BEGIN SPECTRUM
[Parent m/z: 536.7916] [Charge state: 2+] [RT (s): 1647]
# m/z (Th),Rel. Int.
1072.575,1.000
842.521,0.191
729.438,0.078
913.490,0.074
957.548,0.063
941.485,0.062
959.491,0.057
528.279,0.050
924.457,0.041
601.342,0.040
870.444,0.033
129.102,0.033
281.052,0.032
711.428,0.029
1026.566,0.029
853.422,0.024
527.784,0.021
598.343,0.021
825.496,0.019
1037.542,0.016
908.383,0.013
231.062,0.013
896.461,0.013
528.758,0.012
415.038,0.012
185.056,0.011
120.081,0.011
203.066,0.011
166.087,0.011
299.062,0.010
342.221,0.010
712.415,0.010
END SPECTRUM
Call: DDLKRQNAL (confidence 99%)
Mods: none; Molecular formula: C44H77N15O16; Theoretical neutral mass: 1071.5673 Da; Mass error: +1.3 ppm; Matched intensity: 84%; Source protein: Protein max (MAX, P61244); Protein positions: 86-94; Precursor neutral mass: 1071.569 Da; Order not fixed by the main ion series: R5-N7
Fragment ions: 601.342 is y5; 729.438 is y6; 842.521 is y7; 957.548 is y8; 231.062 is b2; 870.444 is b7; 941.485 is b8; 712.415 is y6-NH3; 825.496 is y7-NH3; 853.422 is b7-NH3; 924.457 is b8-NH3; 203.066 is a2; 913.490 is a8; 527.784 is precursor-H2O++; 528.279 is precursor-NH3++; 1072.575 is precursor

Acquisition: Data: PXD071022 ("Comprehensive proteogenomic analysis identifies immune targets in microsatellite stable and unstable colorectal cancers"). Sampled organism(s): Homo sapiens. Recorded for this sample: material: primary tumor tissue (colon); clinical group: colorectal adenocarcinoma; extract: HLA class I peptides (W6/32 immunoprecipitation). These peptides were analyzed without prior protease digestion. Tandem mass spectra were obtained on Orbitrap Ascend.